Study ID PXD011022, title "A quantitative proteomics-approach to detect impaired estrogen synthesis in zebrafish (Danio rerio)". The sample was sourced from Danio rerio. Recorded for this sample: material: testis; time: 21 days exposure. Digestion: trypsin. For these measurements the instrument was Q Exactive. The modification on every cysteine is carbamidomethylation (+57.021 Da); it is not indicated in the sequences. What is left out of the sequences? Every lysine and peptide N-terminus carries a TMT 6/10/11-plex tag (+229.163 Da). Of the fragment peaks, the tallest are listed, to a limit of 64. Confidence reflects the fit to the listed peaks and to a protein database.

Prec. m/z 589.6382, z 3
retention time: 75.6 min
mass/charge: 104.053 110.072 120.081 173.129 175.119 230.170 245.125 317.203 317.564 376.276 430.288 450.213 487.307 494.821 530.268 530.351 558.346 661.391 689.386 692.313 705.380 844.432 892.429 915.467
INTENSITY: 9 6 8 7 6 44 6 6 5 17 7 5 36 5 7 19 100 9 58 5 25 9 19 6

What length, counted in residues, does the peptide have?
Residue count: 15.

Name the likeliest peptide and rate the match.
SIGAM(+15.99)VASLNQGMSR - firm, 99%

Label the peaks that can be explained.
{"175.12": "y1", "450.21": "y4", "692.31": "y6", "892.43": "y8", "317.20": "b1", "430.29": "b2", "487.31": "b3", "558.35": "b4", "705.38": "b5", "245.13": "y2-NH3", "530.35": "a4", "104.05": "immonium M", "230.17": "cleaved tag"}

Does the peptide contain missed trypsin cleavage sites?
None present.

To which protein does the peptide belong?
Piwi-like protein 1 (piwil1, Q8UVX0), residues 640 to 654.